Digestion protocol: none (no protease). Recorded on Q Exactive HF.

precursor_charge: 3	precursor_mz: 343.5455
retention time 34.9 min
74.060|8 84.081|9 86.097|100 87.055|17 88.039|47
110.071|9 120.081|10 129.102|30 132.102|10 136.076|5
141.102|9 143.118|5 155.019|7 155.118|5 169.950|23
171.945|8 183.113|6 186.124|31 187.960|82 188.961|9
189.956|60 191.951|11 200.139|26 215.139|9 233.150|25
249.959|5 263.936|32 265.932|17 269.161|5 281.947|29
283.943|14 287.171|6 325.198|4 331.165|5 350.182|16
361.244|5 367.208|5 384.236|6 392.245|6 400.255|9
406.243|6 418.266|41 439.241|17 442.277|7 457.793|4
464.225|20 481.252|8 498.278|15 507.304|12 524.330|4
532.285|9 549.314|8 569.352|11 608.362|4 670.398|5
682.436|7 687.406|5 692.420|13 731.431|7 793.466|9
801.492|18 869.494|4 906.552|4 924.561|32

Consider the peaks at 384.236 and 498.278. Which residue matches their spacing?
The step is 114.042; asparagine (N) has residue mass 114.043 and matches it.

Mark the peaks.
{"Imm-T": 74.060, "Imm-K-NH3": 84.081, "Imm-L/I": 86.097, "a1": 87.055, "y1": 132.102, "a2": 200.139, "y2-H2O": 215.139, "y2": 233.150, "internal-GKT-H2O": 269.161, "internal-GKT": 287.171, "y3": 361.244, "b3-NH3": 367.208, "b3": 384.236, "y7-H2O^2": 392.245, "y4-H2O": 400.255, "y4": 418.266, "y8^2": 457.793, "b4-NH3": 481.252, "b4": 498.278, "y7": 801.492}

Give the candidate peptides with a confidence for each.
1. NIRNIGKTL [99%]

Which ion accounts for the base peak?
m/z 86.097 represents Imm-L/I, namely the immonium ion of leucine or isoleucine.

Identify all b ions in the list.
b3 and b4.